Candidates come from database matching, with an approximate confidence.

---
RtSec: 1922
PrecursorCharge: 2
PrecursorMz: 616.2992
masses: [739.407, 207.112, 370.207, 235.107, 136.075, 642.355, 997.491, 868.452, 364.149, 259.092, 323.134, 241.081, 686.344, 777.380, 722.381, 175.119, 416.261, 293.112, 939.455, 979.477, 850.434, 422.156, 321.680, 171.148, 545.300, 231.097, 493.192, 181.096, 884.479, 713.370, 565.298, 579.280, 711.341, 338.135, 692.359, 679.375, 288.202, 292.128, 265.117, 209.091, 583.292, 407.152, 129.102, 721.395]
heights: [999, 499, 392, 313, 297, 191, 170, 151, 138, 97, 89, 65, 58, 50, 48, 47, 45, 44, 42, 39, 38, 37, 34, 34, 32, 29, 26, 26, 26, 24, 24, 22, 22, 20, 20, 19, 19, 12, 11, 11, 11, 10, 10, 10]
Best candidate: AYEEPPEQLR (prob. 0.99)
Modified residues: none; Calculated mass: 1230.5881 Da; Precursor mass error: -3.4 ppm; Bond coverage: 8 of 9; From protein: Cell surface A33 antigen (GPA33, Q99795); Protein positions: 280-289; Species: Homo sapiens
Peak assignments:
136.075	Imm-Y
175.119	y1
207.112	a2
231.097	internal EE-CO
235.107	b2
241.081	internal EE-H2O
259.092	internal EE
265.117	internal YE-CO
288.202	y2
293.112	internal YE
321.680	y5++
364.149	b3
370.207	y6++
416.261	y3
422.156	internal YEE
493.192	b4
545.300	y4
565.298	internal PPEQL
642.355	y5
721.395	y6-H2O
722.381	y6-NH3
739.407	y6
850.434	y7-H2O
868.452	y7
979.477	y8-H2O
997.491	y8

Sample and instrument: This one is from Homo sapiens. Fragmented using HCD.